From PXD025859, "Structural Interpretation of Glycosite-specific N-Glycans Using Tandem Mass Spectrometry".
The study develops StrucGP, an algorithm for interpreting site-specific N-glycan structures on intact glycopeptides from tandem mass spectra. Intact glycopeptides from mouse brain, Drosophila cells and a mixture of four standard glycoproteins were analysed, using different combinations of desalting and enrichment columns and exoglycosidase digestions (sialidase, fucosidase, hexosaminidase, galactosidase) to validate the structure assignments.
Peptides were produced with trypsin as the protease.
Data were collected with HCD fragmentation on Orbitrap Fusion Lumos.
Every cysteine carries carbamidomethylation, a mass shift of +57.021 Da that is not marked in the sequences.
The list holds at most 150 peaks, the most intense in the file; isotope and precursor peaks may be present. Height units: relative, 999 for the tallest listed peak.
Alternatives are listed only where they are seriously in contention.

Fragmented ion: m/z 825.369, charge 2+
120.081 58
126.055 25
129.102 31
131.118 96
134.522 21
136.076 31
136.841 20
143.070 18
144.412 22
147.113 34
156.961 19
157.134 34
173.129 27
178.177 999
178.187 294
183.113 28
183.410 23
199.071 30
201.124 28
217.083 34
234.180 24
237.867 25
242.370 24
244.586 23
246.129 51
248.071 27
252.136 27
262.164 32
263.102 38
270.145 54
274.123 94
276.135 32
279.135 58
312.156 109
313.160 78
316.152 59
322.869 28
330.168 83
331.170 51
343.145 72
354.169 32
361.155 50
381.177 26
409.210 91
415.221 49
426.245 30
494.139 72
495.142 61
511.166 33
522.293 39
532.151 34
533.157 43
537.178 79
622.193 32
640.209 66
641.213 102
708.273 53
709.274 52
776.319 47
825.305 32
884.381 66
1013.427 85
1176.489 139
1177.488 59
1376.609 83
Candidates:
1) LCSLYESDCIFDK (confidence 0.99)
Monoisotopic mass: 1648.7113 Da | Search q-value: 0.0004 | Organism: Mus musculus
Peak labels:
- immonium F, 120.081
- y1-H2O, 129.102
- immonium Y, 136.076
- y1, 147.113
- a2, 246.129
- b2, 274.123
- b3-H2O, 343.145
- b3, 361.155
- y3, 409.210
- y4, 522.293
- y7, 884.381
- y8, 1013.427
- y9, 1176.489
- y9 iso1, 1177.488
- y11, 1376.609